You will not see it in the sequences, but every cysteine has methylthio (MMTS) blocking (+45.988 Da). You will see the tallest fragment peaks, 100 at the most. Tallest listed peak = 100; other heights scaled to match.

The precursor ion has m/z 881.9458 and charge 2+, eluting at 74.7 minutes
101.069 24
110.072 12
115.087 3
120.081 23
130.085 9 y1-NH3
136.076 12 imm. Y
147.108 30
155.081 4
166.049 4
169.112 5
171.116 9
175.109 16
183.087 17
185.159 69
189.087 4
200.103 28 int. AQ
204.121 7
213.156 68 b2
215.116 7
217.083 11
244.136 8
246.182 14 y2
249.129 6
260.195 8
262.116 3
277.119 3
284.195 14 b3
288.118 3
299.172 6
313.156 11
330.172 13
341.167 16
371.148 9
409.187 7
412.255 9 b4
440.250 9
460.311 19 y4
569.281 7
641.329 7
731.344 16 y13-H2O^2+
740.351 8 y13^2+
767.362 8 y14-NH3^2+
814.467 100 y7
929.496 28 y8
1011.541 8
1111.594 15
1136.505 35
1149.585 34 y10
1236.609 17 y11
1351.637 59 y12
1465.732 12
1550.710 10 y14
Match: VLAQN(deam)SGYDPQETLVK
Certainty: 99%
Other possibilities: none found
Modified residues: deamidation on N5
Formula: C77H123N19O28
Intensity explained: 51%
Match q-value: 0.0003
Neutral mass: 1761.877 Da
Order taken from the database: V1-L2, G7-Y8, P10-E12, T13-L14, V15-K16

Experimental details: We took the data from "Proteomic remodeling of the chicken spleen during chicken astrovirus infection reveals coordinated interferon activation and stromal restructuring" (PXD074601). This sample is of Gallus gallus origin. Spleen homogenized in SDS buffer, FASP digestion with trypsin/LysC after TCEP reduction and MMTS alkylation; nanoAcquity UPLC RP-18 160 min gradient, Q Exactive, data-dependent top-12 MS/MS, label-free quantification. Recorded for this sample: strain: specific-pathogen-free White Leghorn; material: spleen; time: 4 days post-infection. Cleaved with trypsin. Acquired on Q Exactive.